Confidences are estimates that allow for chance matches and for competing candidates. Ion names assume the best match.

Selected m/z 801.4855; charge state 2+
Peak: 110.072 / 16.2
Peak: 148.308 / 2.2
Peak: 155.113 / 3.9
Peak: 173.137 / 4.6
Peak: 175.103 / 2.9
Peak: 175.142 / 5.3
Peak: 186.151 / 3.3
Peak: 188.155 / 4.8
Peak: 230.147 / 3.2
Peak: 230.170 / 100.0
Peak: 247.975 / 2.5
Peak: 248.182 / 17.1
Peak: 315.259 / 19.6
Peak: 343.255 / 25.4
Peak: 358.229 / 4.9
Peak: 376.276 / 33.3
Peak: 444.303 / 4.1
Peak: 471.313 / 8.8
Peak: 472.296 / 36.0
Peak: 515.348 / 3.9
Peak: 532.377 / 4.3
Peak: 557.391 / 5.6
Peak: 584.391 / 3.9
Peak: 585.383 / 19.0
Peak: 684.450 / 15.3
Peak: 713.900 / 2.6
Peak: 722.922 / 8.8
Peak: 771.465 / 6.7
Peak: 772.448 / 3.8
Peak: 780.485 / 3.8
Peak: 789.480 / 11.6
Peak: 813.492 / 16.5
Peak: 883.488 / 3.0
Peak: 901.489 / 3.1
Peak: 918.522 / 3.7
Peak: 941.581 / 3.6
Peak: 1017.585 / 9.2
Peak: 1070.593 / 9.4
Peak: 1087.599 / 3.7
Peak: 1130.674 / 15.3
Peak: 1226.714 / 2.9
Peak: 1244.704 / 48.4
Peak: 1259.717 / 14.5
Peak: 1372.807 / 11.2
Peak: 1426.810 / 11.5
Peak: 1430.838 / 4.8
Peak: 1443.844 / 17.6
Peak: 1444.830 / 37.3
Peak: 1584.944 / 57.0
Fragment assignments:
mz,ion
230.170,whole tag
315.259,a1
343.255,b1
376.276,y1
444.303,a2
472.296,b2
515.348,y2-NH3
532.377,y2
557.391,a3
585.383,b3
684.450,b4
771.465,y4-H2O
772.448,y4-NH3
789.480,y4
813.492,b5
901.489,y5-NH3
918.522,y5
1017.585,y6
1070.593,b7
1130.674,y7
1259.717,y8
Suggested sequence: [TMT6plex]-LELVEQERK[TMT6plex]
Conf.: 99%
Chemical formula: C65[13C]8H126N16[15N]2O21
Monoisotopic mass: 1600.9554 Da
Intensity explained: 55%
Bonds covered: 7 of 8
From protein: Periplakin (PPL, O60437)
Protein positions: 1193-1201

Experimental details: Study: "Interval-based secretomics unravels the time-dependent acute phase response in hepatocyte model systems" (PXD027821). The sample comes from Homo sapiens. Protein digestion was performed with trypsin. Source instrument: Q Exactive.